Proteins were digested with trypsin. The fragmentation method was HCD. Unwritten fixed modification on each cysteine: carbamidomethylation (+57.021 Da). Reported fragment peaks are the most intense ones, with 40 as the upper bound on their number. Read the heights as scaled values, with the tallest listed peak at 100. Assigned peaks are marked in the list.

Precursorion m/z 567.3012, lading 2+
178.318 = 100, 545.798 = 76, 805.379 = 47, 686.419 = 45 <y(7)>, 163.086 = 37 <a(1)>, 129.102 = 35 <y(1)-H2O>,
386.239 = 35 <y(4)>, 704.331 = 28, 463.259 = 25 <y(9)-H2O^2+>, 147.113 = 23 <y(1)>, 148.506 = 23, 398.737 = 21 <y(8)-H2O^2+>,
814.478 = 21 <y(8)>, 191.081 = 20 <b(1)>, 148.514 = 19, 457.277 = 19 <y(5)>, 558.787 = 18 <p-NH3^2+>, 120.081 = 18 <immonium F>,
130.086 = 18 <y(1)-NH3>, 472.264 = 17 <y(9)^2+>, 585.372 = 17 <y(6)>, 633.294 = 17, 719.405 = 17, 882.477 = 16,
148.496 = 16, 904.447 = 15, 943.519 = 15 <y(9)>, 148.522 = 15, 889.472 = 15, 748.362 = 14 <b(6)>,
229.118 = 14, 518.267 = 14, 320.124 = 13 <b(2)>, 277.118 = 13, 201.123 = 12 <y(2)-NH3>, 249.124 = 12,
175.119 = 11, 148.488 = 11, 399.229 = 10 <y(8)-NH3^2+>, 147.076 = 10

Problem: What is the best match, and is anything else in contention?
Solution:
1) [Carbamyl]-FEQTKAPAAK [90%]

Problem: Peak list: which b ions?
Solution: b1, b2 and b6.

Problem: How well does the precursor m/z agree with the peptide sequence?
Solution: The error is +0.2 ppm, given a calculated m/z of 567.3011.

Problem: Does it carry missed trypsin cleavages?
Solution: 1; cleavage was missed after K5.

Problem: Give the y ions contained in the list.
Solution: y1, y4, y5, y6, y7, y8 and y9.